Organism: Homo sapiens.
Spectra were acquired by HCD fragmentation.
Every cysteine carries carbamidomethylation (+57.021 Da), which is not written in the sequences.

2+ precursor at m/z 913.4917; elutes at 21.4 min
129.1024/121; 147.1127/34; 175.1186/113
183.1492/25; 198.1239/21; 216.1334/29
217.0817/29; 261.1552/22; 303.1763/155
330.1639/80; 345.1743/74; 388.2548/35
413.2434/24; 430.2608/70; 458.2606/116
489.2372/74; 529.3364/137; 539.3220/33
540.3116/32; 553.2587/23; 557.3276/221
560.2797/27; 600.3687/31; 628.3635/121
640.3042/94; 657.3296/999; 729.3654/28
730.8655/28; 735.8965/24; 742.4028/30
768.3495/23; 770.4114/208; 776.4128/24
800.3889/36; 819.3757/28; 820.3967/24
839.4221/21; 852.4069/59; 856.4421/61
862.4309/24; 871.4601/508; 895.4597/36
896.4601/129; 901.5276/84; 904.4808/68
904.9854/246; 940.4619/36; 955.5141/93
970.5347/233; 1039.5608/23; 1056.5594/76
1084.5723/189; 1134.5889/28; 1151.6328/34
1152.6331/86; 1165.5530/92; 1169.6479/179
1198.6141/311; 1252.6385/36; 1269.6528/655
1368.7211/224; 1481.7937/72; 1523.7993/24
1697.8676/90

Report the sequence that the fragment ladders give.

The neutral mass calculated from the precursor m/z 913.4917 and charge 2+ is 1824.969 Da.

Starting from water plus a proton (19.018), the y series reads from the C-terminus:
y1 175.1186: +156.1008 = R
y2 303.1763: +128.0577 = Q
y 489.2372: +186.0609 = perhaps W, or A + D, or E + G (order unknown)
y 560.2797: +71.0425 = A
y 657.3296: +97.0499 = P
y 770.4114: +113.0818 = L/I
y 871.4601: +101.0487 = T
y 970.5347: +99.0746 = V
y 1084.5723: +114.0376 = N
y 1198.6141: +114.0418 = N
y 1269.6528: +71.0387 = A
y 1368.7211: +99.0683 = V
y 1481.7937: +113.0726 = L/I
y 1697.8676: +216.0739 = perhaps D + T, or E + S (order unknown)
Intact peptide (MH+) less the final y ion: 128.11 = K

b-ion series, N-terminus onward, starting at 1.007 (a proton):
b2 216.1334: +215.1261 = perhaps K + S (order unknown)
b3 345.1743: +129.0409 = E
b4 458.2606: +113.0863 = L/I
b5 557.3276: +99.0670 = V
b6 628.3635: +71.0359 = A
b7 742.4028: +114.0393 = N
b8 856.4421: +114.0393 = N
b9 955.5141: +99.0720 = V
b10 1056.5594: +101.0453 = T
b11 1169.6479: +113.0885 = L/I
b 1523.7993: +354.1514 = unidentified residues
From the end of the b ladder to the whole peptide (MH+, less water): 284.17 = perhaps Q + R (order unknown)

Joining the ladders at b 216.1334 and y 1697.8676: 87.02 = S

That gives KSELVANNVTLPA[186.0609 Da]QR; these steps do not settle the rest. L = Leu or Ile.

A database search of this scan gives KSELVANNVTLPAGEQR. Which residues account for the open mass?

186.0609 Da is GE, whose residues add up to 186.064.
Whole peptide: calculated 1824.969 Da, measured 1824.969.

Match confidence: 99%
Peaks accounted for: 175.12 -> y(1), 198.12 -> b(2)-H2O, 216.13 -> b(2), 217.08 -> SE internal, 303.18 -> y(2), 330.16 -> SEL internal, 345.17 -> b(3), 430.26 -> a(4), 458.26 -> b(4), 489.24 -> y(4), 529.34 -> a(5), 539.32 -> b(5)-H2O, 557.33 -> b(5), 560.28 -> y(5), 600.37 -> a(6), 628.36 -> b(6), 640.30 -> y(6)-NH3, 657.33 -> y(6), 742.40 -> b(7), 770.41 -> y(7), 839.42 -> b(8)-NH3, 856.44 -> b(8), 871.46 -> y(8), 904.48 -> p-H2O 2+, 904.99 -> p-NH3 2+, 955.51 -> b(9), 970.53 -> y(9), 1056.56 -> b(10), 1084.57 -> y(10), 1151.63 -> b(11)-H2O, 1152.63 -> b(11)-NH3, 1169.65 -> b(11), 1198.61 -> y(11), 1252.64 -> y(12)-NH3, 1269.65 -> y(12), 1368.72 -> y(13), 1481.79 -> y(14), 1523.80 -> b(15), 1697.87 -> y(16)